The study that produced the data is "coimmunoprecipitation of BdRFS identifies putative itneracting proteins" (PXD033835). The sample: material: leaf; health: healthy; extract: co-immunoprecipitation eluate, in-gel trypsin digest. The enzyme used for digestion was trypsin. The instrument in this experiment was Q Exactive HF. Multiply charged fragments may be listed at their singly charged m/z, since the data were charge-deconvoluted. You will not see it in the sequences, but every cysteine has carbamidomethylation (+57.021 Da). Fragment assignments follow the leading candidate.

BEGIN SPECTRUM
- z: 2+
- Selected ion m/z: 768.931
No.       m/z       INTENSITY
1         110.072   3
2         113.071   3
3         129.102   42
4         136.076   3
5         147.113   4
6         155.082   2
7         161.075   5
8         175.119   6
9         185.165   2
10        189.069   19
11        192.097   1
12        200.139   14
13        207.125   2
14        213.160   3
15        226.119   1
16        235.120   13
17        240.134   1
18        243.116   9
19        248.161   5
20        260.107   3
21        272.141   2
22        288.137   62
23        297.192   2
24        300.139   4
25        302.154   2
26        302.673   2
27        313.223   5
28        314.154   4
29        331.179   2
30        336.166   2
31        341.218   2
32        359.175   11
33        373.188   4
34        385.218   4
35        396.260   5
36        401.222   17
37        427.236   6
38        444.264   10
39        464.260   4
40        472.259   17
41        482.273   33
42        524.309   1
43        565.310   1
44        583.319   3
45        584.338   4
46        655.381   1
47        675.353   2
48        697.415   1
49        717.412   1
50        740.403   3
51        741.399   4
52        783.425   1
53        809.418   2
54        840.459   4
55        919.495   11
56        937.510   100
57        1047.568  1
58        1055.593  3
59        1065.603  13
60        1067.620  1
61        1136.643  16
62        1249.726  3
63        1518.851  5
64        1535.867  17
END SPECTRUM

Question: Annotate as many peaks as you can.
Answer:
147.113 → y1 +K
248.161 → y2 +T
385.218 → y3 +H
482.273 → y4 +P
583.319 → y5 +T
840.459 → y8 +GSI
937.510 → y9 +P
1065.603 → y10 +K
1136.643 → y11 +A
1249.726 → y12 +L
189.069 → b2 +GM
288.137 → b3 +V
401.222 → b4 +L
472.259 → b5 +A
1055.593 → b11
129.102 → y1-18
464.260 → y4-18
565.310 → y5-18
919.495 → y9-18
161.075 → a2
444.264 → a5
155.082 → int PG
185.165 → int VL-28
200.139 → int AK
207.125 → int PH-28
213.160 → int VL
235.120 → int PH
297.192 → int AKP
313.223 → int LAK
336.166 → int TPH
110.072 → immonium H

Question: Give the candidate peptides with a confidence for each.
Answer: {"GMVLAKPGSITPHTK": "99%"}

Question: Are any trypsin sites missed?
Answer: None.